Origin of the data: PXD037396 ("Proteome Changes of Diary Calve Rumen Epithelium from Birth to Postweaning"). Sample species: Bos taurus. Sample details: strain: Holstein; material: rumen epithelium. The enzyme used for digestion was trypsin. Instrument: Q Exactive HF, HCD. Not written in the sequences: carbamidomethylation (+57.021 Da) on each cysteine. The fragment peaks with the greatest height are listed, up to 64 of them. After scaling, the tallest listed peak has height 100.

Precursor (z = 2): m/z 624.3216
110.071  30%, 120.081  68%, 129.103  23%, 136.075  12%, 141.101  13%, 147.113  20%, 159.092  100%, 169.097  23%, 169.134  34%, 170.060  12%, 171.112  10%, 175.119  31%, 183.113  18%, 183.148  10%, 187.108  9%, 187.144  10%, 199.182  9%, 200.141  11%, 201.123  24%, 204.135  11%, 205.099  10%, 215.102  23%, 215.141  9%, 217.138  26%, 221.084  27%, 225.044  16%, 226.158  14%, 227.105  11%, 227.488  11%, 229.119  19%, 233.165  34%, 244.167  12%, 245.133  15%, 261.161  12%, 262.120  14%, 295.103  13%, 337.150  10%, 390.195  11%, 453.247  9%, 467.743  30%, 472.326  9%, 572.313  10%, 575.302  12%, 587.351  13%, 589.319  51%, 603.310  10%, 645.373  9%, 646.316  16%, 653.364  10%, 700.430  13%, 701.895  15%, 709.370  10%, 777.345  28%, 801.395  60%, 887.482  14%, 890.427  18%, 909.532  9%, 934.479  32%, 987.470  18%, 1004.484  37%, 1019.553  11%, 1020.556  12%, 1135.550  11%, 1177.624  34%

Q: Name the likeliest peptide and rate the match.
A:
  LFWPETETPK (0.98)

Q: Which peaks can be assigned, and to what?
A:
- 120.081: immonium F
- 129.103: y1-18
- 147.113: y1
- 159.092: immonium W
- 233.165: a2
- 244.167: y2
- 261.161: b2
- 575.302: y5
- 801.395: y7
- 987.470: y8
- 1004.484: b8

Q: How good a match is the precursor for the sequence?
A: Compared with the calculated m/z (624.3190), the error amounts to +4.2 ppm.

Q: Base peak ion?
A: It is immonium W at m/z 159.092: the immonium ion of tryptophan.